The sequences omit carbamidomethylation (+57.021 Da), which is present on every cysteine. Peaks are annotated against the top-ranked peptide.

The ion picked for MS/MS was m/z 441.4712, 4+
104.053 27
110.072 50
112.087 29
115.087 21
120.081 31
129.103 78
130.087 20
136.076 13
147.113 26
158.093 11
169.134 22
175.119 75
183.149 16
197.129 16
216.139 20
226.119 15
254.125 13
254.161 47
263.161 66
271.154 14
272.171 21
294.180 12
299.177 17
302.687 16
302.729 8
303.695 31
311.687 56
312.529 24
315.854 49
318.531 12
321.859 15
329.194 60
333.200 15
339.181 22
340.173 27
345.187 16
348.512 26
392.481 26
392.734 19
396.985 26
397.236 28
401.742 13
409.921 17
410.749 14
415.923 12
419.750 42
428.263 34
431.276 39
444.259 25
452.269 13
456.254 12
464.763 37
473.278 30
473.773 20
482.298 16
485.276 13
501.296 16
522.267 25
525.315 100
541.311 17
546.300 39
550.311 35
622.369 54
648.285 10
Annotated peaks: 175.119 y1, 272.171 y2, 329.194 y3, 428.263 y4, 525.315 y5, 263.161 y5^2, 622.369 y6, 311.687 y6^2, 271.154 b2, 648.285 b5, 158.093 y1-NH3, 254.161 y2-H2O, 254.125 b2-NH3, 340.173 b3-H3PO4, 550.311 b5-H3PO4, 522.267 b8-H3PO4^2, 294.180 internal PPV, 112.087 imm(R-NH3)
Candidate peptides: {"NRS(ph)PLRRT(ph)PPVGPR": "very high, 99%"}
Mods: phosphorylation on S3 and phosphorylation on T8
Chemical formula: C68H121N27O24P2
Monoisotopic mass: 1761.8553 Da
Order taken from the database: N1-R2, S3-L5, R6-T8

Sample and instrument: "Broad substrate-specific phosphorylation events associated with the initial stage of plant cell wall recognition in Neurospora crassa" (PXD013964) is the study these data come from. organism=Neurospora crassa. Data acquired on Q Exactive.